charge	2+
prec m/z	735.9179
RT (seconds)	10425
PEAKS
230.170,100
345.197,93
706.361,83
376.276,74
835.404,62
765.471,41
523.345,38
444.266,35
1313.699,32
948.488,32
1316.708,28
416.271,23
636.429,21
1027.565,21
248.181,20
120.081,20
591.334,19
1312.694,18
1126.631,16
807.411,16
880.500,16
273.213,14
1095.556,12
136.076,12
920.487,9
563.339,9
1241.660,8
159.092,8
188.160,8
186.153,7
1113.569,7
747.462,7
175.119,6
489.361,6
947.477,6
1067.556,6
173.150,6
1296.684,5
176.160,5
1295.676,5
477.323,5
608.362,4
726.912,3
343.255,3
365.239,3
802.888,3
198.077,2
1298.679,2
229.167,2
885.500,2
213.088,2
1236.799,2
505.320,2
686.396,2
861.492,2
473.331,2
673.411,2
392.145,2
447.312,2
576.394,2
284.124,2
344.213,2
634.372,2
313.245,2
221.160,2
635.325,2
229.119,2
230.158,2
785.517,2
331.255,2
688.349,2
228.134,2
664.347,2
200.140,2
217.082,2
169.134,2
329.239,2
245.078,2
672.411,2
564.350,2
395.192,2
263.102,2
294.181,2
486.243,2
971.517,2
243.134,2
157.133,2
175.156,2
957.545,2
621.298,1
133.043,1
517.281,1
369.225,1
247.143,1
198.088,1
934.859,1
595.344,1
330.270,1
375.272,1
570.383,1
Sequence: (tmt)-DVFDELFK(tmt) - 99%
PTMs: a TMT 6/10/11-plex tag on the N-terminus and a TMT 6/10/11-plex tag on K8; Chemical formula: C64[13C]8H109N11[15N]2O19; Explained intensity: 72%; Backbone bonds with an ion: 7 of 7; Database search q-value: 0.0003; Protein: Gamma-parvin (PARVG, Q9HBI0); Location: 196-203; Measured neutral mass: 1469.821 Da
Marked peaks: 120.081 imm F | 217.082 int. DE-CO | 230.170 tag ion | 243.134 int. EL | 245.078 int. DE | 247.143 int. VF | 263.102 int. FD | 345.197 b1 | 376.276 y1 | 392.145 int. FDE | 416.271 a2 | 444.266 b2 | 523.345 y2 | 563.339 a3 | 591.334 b3 | 636.429 y3 | 688.349 b4-H2O | 706.361 b4 | 726.912 parent-H2O^2+ | 747.462 y4-H2O | 765.471 y4 | 807.411 a5 | 835.404 b5 | 880.500 y5 | 920.487 a6 | 948.488 b6 | 1027.565 y6 | 1067.556 a7 | 1095.556 b7 | 1126.631 y7

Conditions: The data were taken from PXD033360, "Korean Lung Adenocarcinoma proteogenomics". The sample under study is from Homo sapiens. Experimental condition: material: lung tissue; clinical group: never-smoker lung adenocarcinoma without EGFR or ALK alteration; extract: tryptic peptides, high-pH reversed-phase fraction, global proteome; fraction: 18. The protease here was trypsin. MS instrument: Q Exactive | fragmentation: HCD.